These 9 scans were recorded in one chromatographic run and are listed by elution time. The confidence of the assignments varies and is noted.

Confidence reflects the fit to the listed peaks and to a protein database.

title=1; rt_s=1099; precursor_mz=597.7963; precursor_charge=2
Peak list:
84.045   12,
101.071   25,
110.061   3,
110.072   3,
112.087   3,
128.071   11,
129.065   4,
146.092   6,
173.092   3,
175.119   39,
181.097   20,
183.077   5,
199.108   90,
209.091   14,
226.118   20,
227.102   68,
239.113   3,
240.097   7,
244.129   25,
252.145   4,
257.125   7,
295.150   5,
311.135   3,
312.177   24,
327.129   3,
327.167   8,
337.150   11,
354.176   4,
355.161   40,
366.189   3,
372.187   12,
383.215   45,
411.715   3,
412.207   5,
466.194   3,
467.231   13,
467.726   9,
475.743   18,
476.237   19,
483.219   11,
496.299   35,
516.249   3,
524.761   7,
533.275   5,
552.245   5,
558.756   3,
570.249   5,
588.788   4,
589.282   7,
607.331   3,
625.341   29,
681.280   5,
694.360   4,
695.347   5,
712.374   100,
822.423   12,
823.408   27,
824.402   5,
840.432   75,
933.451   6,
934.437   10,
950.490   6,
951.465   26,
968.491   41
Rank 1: (+26)-EAQQSEIAHR (75%)
Neutral mass: 1193.578 Da
Ions assigned: imm(E-H2O) (84.045), imm(Q) (101.071), imm(H) (110.072), imm(R-NH3) (112.087), a1+ (128.071), y1+ (175.119), a2+ (199.108), b2-H2O+ (209.091), b2+ (227.102), int(QQ) (257.125), y2-NH3+ (295.150), y2+ (312.177), a3+ (327.167), b3-H2O+ (337.150), b3+ (355.161), y3-NH3+ (366.189), y3+ (383.215), y7-H2O++ (411.715), y7-NH3++ (412.207), b4-NH3+ (466.194), y8-H2O++ (475.743), y8-NH3++ (476.237), b4+ (483.219), y4+ (496.299), b5-H2O+ (552.245), b5+ (570.249), parent-H2O++ (588.788), parent-NH3++ (589.282), y5-H2O+ (607.331), y5+ (625.341), b6-H2O+ (681.280), y6-H2O+ (694.360), y6-NH3+ (695.347), y6+ (712.374), y7-H2O+ (822.423), y7-NH3+ (823.408), y7+ (840.432), y8-NH3+ (951.465), y8+ (968.491)

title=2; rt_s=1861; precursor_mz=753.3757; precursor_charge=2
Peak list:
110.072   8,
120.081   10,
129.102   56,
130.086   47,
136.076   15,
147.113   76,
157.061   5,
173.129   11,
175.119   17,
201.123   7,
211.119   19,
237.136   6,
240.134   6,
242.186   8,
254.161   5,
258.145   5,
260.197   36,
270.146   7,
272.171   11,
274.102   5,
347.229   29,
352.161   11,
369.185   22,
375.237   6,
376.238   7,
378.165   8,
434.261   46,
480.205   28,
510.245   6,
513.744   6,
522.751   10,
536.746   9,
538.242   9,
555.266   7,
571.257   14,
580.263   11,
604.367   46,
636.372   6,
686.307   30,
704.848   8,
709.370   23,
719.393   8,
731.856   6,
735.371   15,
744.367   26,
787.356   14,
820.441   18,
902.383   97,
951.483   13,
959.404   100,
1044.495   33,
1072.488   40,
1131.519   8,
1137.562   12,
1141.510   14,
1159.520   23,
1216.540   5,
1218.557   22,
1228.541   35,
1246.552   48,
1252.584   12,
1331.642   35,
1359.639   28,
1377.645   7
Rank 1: (+26)-ARDWMTDGISSLK (90%)
Cleavages seen: 12 of 12
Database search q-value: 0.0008
Neutral mass: 1504.737 Da
Order not shown by the fragments: none
Ions assigned: y1-H2O+ (129.102), y1-NH3+ (130.086), y1+ (147.113), int(IS-CO) (173.129), int(IS) (201.123), b2-NH3+ (237.136), int(GIS-H2O) (240.134), y2-H2O+ (242.186), b2+ (254.161), int(GIS) (258.145), y2+ (260.197), int(TDG) (274.102), y3+ (347.229), b3-NH3+ (352.161), b3+ (369.185), y4+ (434.261), b8++ (480.205), b9++ (536.746), b4-NH3+ (538.242), b4+ (555.266), b10-H2O++ (571.257), b10++ (580.263), y6+ (604.367), b5+ (686.307), y12++ (704.848), y7+ (719.393), parent-H2O++ (744.367), b6+ (787.356), y8+ (820.441), b7+ (902.383), y9+ (951.483), b8+ (959.404), a9+ (1044.495), b9+ (1072.488), a10+ (1131.519), y10+ (1137.562), b10-H2O+ (1141.510), b10+ (1159.520), a11+ (1218.557), b11-H2O+ (1228.541), b11+ (1246.552), y11+ (1252.584), a12+ (1331.642), b12+ (1359.639)

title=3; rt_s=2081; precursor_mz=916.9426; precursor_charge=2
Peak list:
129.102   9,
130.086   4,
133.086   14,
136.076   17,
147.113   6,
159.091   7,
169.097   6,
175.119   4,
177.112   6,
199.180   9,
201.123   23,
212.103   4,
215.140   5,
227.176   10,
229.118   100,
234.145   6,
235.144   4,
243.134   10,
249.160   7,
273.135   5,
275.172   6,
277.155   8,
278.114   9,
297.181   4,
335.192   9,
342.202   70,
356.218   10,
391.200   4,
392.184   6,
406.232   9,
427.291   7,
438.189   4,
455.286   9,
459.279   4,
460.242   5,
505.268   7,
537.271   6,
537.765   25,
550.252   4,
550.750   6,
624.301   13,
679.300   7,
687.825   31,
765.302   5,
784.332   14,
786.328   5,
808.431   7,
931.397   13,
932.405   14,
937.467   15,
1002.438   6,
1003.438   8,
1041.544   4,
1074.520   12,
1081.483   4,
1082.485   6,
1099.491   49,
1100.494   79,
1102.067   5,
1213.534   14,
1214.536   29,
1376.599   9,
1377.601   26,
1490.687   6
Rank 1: VELLYNPAFC(cam)SMATSK as its M+2 isotope (98%)
Cleavages seen: 14 of 15
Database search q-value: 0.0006
Neutral mass: 1831.871 Da (M+2 peak)
Order not shown by the fragments: V1-E2
Ions assigned: y1-H2O+ (129.102), y1-NH3+ (130.086), imm(Y) (136.076), y1+ (147.113), int(PA) (169.097), int(LL-CO) (199.180), a2+ (201.123), int(NP) (212.103), int(EL-CO) (215.140), int(LL) (227.176), b2+ (229.118), y2+ (234.145), int(EL) (243.134), int(LY-CO) (249.160), int(LY) (277.155), int(YN) (278.114), y3+ (335.192), b3+ (342.202), int(ELL) (356.218), int(LYN) (391.200), y4+ (406.232), a4+ (427.291), b4+ (455.286), y5+ (537.271), y10++ (550.252), y10++ M+1 (550.750), y6+ (624.301), y7+ (784.332), y8+ (931.397), y8+ M+1 (932.405), y9+ (1002.438), y9+ M+1 (1003.438), y10-H2O+ (1081.483), y10-H2O+ M+1 (1082.485), y10+ (1099.491), y10+ M+1 (1100.494), y11+ (1213.534), y11+ M+1 (1214.536), y12+ (1376.599), y12+ M+1 (1377.601)

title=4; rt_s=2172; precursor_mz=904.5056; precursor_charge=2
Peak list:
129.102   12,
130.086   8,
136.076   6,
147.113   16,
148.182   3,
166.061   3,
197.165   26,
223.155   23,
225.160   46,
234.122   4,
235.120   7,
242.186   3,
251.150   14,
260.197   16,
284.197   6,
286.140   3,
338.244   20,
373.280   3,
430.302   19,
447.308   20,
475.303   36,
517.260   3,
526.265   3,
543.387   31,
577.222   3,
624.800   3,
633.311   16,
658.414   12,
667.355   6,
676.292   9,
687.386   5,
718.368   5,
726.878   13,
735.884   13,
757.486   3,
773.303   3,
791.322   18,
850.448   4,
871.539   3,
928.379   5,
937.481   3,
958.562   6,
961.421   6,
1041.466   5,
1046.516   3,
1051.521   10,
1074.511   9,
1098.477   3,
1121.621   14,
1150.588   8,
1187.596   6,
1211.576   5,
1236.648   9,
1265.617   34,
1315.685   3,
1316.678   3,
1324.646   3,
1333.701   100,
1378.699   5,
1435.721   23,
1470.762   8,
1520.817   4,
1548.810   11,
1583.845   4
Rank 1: (+26)-VVLHPDYSNVDIGLIK (75%)
Neutral mass: 1806.997 Da
Ions assigned: y1-H2O+ (129.102), y1-NH3+ (130.086), imm(Y) (136.076), y1+ (147.113), a2+ (197.165), int(LH-CO) (223.155), b2+ (225.160), int(HP) (235.120), y2-H2O+ (242.186), int(LH) (251.150), y2+ (260.197), int(IGL) (284.197), int(DIG) (286.140), b3+ (338.244), y3+ (373.280), y4+ (430.302), a4+ (447.308), b4+ (475.303), b9-H2O++ (517.260), b9++ (526.265), y5+ (543.387), int(PDYSN) (577.222), b11-NH3++ (624.800), b11++ (633.311), y6+ (658.414), y12++ (667.355), int(PDYSNV) (676.292), b6+ (687.386), b13++ (718.368), y13-H2O++ (726.878), y13++ (735.884), y7+ (757.486), b7+ (850.448), b8+ (937.481), y9+ (958.562), b9+ (1051.521), y10+ (1121.621), b10+ (1150.588), y11+ (1236.648), b11+ (1265.617), y12-H2O+ (1315.685), y12-NH3+ (1316.678), y12+ (1333.701), b12+ (1378.699), b13+ (1435.721), y13+ (1470.762), a14+ (1520.817), b14+ (1548.810), y14+ (1583.845)

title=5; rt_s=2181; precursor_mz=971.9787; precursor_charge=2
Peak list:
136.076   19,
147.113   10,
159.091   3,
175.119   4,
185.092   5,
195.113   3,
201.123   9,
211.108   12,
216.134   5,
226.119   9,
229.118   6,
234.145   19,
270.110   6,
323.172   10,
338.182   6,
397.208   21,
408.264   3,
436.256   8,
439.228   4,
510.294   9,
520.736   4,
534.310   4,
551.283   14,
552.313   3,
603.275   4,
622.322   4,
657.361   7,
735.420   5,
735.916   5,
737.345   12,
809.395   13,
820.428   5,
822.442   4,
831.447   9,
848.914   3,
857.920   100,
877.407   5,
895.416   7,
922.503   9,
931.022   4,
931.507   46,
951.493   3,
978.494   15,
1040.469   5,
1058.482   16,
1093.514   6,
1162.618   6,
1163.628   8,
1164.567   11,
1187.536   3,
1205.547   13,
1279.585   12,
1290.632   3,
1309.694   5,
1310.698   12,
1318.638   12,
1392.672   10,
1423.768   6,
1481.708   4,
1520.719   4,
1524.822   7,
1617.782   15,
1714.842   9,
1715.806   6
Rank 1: (+26)-TTPPQLDADGTYFLYSK (85%)
Cleavages seen: 14 of 16
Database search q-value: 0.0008
Neutral mass: 1941.943 Da
Order not shown by the fragments: T1-T2, G10-T11
Ions assigned: imm(Y) (136.076), y1+ (147.113), int(PP) (195.113), a2+ (201.123), b2-H2O+ (211.108), y2-H2O+ (216.134), int(PQ) (226.119), b2+ (229.118), y2+ (234.145), int(PPQ) (323.172), y3+ (397.208), int(PPQL) (436.256), y4+ (510.294), b5+ (551.283), int(PPQLDA) (622.322), y5+ (657.361), y14++ (809.395), y6+ (820.428), y15-H2O++ (848.914), y15++ (857.920), y8+ (978.494), y9+ (1093.514), y10+ (1164.567), y11+ (1279.585), y12+ (1392.672), y13+ (1520.719), y14+ (1617.782), y15+ (1714.842)

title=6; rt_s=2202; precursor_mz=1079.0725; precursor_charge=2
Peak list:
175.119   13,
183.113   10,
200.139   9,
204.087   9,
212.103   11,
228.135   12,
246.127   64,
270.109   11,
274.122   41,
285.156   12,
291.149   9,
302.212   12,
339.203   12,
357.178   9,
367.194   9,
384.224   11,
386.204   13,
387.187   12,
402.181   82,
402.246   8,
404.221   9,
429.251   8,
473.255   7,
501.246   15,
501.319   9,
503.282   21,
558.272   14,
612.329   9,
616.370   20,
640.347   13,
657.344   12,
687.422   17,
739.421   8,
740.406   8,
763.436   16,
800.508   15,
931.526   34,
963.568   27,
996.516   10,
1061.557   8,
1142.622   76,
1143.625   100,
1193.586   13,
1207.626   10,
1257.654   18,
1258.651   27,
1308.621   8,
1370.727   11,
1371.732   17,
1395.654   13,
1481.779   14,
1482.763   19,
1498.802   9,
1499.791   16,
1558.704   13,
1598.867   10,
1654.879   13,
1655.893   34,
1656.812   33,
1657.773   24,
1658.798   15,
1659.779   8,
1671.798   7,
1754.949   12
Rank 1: C(cam)IQVGVQLDPNPAFLVQEK as its M+2 isotope (99%)
Cleavages seen: 12 of 18
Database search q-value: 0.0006
Neutral mass: 2156.130 Da (M+2 peak)
Order not shown by the fragments: C1-I2, P10-N11, P12-A13, V16-K19
Ions assigned: int(QV-CO) (200.139), int(PN) (212.103), int(QV) (228.135), a2+ (246.127), b2+ (274.122), int(QVG) (285.156), int(QLD) (357.178), int(QVGV) (384.224), y3-H2O+ (386.204), y3-NH3+ (387.187), b3+ (402.181), int(PAFL) (429.251), a4+ (473.255), b4+ (501.246), y4+ (503.282), b5+ (558.272), y5+ (616.370), int(PNPAFL) (640.347), b6+ (657.344), y6+ (763.436), y8+ (931.526), y10+ (1142.622), y10+ M+1 (1143.625), y11+ (1257.654), y11+ M+1 (1258.651), y12+ (1370.727), y12+ M+1 (1371.732), y13-NH3+ (1481.779), y13+ (1498.802), y15+ (1654.879), y15+ M+1 (1655.893)

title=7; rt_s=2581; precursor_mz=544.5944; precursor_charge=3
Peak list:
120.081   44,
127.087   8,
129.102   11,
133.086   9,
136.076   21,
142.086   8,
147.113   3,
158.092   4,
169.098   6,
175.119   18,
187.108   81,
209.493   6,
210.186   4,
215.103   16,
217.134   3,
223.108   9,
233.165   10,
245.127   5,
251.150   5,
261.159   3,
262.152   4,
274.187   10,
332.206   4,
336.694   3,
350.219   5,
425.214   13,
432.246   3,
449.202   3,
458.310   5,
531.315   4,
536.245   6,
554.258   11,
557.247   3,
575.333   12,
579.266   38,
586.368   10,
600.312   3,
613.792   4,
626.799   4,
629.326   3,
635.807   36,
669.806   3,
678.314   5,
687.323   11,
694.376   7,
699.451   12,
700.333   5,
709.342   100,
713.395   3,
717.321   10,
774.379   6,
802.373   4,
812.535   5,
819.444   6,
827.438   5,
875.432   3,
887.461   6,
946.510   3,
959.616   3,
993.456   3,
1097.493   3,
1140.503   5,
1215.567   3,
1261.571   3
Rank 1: not identified
Neutral mass: 1630.761 Da

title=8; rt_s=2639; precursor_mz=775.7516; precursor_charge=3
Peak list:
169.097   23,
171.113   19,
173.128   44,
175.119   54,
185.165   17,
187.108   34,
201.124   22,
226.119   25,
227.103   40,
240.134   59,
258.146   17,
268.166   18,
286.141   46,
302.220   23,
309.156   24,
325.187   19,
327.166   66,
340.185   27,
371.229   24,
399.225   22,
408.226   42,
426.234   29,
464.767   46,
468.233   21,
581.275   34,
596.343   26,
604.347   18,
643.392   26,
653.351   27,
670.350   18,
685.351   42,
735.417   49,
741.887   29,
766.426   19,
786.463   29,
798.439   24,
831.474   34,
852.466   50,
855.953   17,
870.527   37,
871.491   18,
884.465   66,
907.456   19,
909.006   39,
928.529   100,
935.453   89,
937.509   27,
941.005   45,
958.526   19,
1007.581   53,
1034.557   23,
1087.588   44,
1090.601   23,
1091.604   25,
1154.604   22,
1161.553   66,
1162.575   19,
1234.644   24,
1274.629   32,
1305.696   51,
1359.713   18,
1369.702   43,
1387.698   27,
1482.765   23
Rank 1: ASVSVLGDLLGSAM(ox)HNIQNLLR as its M+1 isotope (98%)
Cleavages seen: 12 of 21
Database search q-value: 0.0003
Neutral mass: 2324.233 Da (M+1 peak)
Order not shown by the fragments: A1-V3, S4-V5, G11-A13, N16-I17, Q18-L21
Ions assigned: y1+ (175.119), b3-H2O+ (240.134), b3+ (258.146), int(LGD) (286.141), b4-H2O+ (327.166), int(LLGS) (371.229), int(LGDL) (399.225), b5-H2O+ (426.234), b7-H2O+ (596.343), y5+ (643.392), y12-CH4SO++ (653.351), y12++ (685.351), y13++ (741.887), y14++ (798.439), y16-CH4SO++ (852.466), y15++ (855.953), y7+ (870.527), y16++ (884.465), y17-CH4SO++ (909.006), y17++ (941.005), y8+ (1007.581), y9+ (1154.604), y12-CH4SO+ (1305.696), y12+ (1369.702), y13+ (1482.765)

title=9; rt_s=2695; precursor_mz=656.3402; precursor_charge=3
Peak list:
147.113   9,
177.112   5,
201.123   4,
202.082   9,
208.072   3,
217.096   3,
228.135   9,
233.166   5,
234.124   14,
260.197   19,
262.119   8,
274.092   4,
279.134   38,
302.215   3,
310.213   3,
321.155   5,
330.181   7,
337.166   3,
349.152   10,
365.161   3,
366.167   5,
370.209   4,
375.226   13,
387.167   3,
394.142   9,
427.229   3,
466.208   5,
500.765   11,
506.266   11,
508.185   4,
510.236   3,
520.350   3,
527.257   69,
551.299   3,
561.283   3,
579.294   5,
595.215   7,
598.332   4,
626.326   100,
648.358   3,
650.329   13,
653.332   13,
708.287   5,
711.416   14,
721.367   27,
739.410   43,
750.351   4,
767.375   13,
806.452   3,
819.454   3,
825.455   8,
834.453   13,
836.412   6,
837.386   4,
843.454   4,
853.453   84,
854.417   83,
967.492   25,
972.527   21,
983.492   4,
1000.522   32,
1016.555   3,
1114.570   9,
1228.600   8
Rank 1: (+26)-RAGTDVINFLSNFMDLK (80%)
Neutral mass: 1965.999 Da
Ions assigned: y1+ (147.113), int(LS) (201.123), int(SN) (202.082), int(IN) (228.135), int(NF-CO) (234.124), y2+ (260.197), int(NF) (262.119), int(SNF) (349.152), b7++ (370.209), y3+ (375.226), int(FMD) (394.142), b8++ (427.229), b9++ (500.765), y4+ (506.266), int(NFMD) (508.185), b5-NH3+ (510.236), b5+ (527.257), a6+ (598.332), b6+ (626.326), y5+ (653.332), a7+ (711.416), b7+ (739.410), y6-NH3+ (750.351), y6+ (767.375), a8+ (825.455), y7-NH3+ (837.386), b8+ (853.453), y8+ (967.492), a9+ (972.527), b9-NH3+ (983.492), b9+ (1000.522), y9+ (1114.570), y10+ (1228.600)

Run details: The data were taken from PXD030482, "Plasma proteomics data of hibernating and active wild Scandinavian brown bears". Source organism: Ursus arctos arctos. The sample: material: blood plasma (EDTA); extract: 50K MWCO filter permeate. Digestion was done with trypsin. MS2 spectra: HCD, acquired on Q Exactive HF.